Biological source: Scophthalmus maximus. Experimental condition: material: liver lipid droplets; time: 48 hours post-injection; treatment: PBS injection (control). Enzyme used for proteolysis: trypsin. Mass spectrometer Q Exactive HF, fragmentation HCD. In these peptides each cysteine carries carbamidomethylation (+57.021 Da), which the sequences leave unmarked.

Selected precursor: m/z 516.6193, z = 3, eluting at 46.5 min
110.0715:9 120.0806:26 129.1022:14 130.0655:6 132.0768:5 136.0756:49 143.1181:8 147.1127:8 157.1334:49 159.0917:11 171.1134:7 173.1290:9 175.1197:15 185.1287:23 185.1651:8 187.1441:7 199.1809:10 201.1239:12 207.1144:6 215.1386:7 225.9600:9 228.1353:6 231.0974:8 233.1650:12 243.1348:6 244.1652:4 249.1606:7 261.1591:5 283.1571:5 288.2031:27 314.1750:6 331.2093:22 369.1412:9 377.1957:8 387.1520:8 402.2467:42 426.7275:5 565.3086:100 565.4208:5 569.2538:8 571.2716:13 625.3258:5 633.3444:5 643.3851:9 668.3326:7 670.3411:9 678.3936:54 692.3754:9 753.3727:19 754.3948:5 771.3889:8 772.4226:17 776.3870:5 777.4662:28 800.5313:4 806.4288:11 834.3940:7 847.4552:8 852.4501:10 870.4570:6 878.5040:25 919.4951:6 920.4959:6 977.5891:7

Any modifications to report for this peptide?
No, none to report.

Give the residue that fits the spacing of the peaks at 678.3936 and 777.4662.
Taking the difference yields 99.0726, in agreement with valine (V), residue mass 99.0684.

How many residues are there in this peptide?
14 residues in total.

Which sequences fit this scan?
AIEEQVTVIYAGVR, high, 99%

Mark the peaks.
136.0756 Y immonium; 157.1334 a2; 173.1290 internal VT-CO; 175.1197 y1; 185.1287 b2; 201.1239 internal VT; 215.1386 internal IE-CO; 228.1353 internal QV; 243.1348 internal IE; 283.1571 y5++; 314.1750 b3; 331.2093 y3; 369.1412 internal EEQ-H2O; 387.1520 internal EEQ; 402.2467 y4; 565.3086 y5; 571.2716 b5; 670.3411 b6; 678.3936 y6; 753.3727 b7-H2O; 771.3889 b7; 777.4662 y7; 852.4501 b8-H2O; 870.4570 b8; 878.5040 y8; 977.5891 y9

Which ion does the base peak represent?
That peak, m/z 565.3086, is y5: the last 5 residues (YAGVR), charge 1+.

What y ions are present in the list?
y1, y3, y4, y5, y6, y7, y8 and y9.

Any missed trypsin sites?
None.

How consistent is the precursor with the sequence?
Calculated m/z 516.6191 implies an error of +0.4 ppm.